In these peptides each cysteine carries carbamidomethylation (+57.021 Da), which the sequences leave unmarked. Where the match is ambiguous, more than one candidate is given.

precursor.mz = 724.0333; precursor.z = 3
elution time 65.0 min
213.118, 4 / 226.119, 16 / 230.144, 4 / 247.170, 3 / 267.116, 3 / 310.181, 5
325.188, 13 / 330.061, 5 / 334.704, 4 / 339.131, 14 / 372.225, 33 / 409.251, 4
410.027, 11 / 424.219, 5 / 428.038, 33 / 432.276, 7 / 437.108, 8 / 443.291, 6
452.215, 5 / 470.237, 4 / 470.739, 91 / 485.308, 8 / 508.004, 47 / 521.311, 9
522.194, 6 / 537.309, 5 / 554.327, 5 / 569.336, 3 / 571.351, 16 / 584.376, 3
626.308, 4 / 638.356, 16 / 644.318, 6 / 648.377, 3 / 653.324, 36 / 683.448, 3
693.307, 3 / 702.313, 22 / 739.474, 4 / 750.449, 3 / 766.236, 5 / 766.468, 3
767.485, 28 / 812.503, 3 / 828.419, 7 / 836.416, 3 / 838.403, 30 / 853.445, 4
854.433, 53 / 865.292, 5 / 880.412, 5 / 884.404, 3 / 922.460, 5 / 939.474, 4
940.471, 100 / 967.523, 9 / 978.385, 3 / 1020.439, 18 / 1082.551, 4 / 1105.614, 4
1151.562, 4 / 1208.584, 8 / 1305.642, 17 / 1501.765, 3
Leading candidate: NK(+4.03)PQVPVPGS(+79.97)DISETQVER(+6.02) (0.98)
Modified residues: a SILAC label on K2, phosphorylation on S10 and a heavy SILAC label on R19
Theoretical neutral mass: 2169.0712 Da
Intensity explained: 32%
Bonds covered: 11 of 18
Source protein: PIN2/TERF1-interacting telomerase inhibitor 1 (PINX1, Q96BK5)
Protein positions: 191-209
Protein's organism: Homo sapiens
Precursor neutral mass: 2169.078 Da
Annotated peaks: 230.144 (b2-NH3), 247.170 (b2), 310.181 (y2), 325.188 (internal PQV), 334.704 (b6++), 409.251 (y3), 437.108 (internal PGS(+79.97)D), 521.311 (internal PQVPV), 537.309 (y4), 554.327 (b5-NH3), 571.351 (b5), 638.356 (y5), 653.324 (y12-H3PO4++), 693.307 (y12-H2O++), 702.313 (y12++), 750.449 (b7-NH3), 836.416 (y7-H2O), 854.433 (y7), 967.523 (y8), 1082.551 (y9), 1151.562 (y10-H3PO4), 1208.584 (y11-H3PO4), 1305.642 (y12-H3PO4), 1501.765 (y14-H3PO4)

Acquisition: Species of origin: Homo sapiens. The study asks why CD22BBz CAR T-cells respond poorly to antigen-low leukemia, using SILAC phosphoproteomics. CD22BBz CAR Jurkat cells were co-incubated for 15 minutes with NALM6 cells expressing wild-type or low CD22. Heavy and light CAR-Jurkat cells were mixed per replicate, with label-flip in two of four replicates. Recorded for this sample: strain: Jurkat (CD22BBz CAR clone) co-incubated with NALM6; material: cells; time: 15 min co-incubation; extract: phosphopeptides (TiO2 and Fe-NTA enrichment); fraction: high pH fraction 6. Protein cleavage by trypsin. Which instrument and fragmentation? Q Exactive HF-X and HCD.